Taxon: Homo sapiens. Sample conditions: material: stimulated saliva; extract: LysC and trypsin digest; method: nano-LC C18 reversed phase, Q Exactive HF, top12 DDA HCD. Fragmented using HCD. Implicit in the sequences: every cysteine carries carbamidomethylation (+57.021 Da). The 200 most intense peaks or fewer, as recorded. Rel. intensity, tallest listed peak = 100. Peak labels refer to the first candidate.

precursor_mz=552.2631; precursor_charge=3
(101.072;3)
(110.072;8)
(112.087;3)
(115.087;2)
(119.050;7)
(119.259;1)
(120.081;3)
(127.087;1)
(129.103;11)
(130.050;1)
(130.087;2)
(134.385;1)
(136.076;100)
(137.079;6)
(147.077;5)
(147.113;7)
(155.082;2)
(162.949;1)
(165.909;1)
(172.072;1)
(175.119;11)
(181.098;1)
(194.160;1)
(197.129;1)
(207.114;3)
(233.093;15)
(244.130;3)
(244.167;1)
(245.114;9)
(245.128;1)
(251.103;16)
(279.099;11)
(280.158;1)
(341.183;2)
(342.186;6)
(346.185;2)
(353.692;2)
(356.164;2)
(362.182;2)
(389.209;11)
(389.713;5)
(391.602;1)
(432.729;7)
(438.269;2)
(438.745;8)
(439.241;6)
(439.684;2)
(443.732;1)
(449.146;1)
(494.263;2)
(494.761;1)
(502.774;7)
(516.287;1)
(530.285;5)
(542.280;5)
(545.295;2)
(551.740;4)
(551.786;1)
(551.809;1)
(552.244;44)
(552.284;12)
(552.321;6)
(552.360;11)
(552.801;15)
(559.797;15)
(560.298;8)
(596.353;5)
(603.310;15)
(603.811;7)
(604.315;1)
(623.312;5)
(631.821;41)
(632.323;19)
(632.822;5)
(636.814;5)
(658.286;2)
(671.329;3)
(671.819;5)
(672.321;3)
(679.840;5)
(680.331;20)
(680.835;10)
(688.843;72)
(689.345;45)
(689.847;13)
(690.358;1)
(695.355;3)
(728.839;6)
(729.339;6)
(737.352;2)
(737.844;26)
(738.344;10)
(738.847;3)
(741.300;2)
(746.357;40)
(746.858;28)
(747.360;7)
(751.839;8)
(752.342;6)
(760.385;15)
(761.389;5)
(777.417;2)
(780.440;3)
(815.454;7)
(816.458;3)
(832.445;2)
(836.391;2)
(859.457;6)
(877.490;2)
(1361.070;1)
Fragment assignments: 101.072 [Q immonium]; 112.087 [R-NH3 immonium]; 120.081 [F immonium]; 136.076 [Y immonium]; 137.079 [Y immonium M+1]; 172.072 [int(NG)]; 175.119 [y1+]; 251.103 [a2+]; 279.099 [b2+]; 280.158 [y5++]; 346.185 [y3+]; 353.692 [y6++]; 389.209 [y7++]; 389.713 [y7++ M+1]; 438.745 [y8++]; 494.263 [y9-NH3++]; 494.761 [y9-NH3++ M+1]; 502.774 [y9++]; 542.280 [y5-NH3+]; 559.797 [y10++]; 560.298 [y10++ M+1]; 603.310 [y11++]; 603.811 [y11++ M+1]; 604.315 [y11++ M+2]; 623.312 [y12-NH3++]; 631.821 [y12++]; 632.323 [y12++ M+1]; 632.822 [y12++ M+2]; 679.840 [y13-H2O++]; 680.331 [y13-NH3++]; 680.835 [y13-NH3++ M+1]; 688.843 [y13++]; 689.345 [y13++ M+1]; 689.847 [y13++ M+2]; 737.352 [y14-H2O++]; 737.844 [y14-NH3++]; 738.344 [y14-NH3++ M+1]; 738.847 [y14-NH3++ M+2]; 746.357 [y14++]; 746.858 [y14++ M+1]; 747.360 [y14++ M+2]; 760.385 [y7-NH3+]; 761.389 [y7-NH3+ M+1]; 777.417 [y7+]; 859.457 [y8-NH3+]
Interpretation: YDNGSNQVAFGRGNR (confident, 99%)
Monoisotopic mass: 1653.7608 Da
Explained intensity: 68%
Measured neutral mass: 1653.767 Da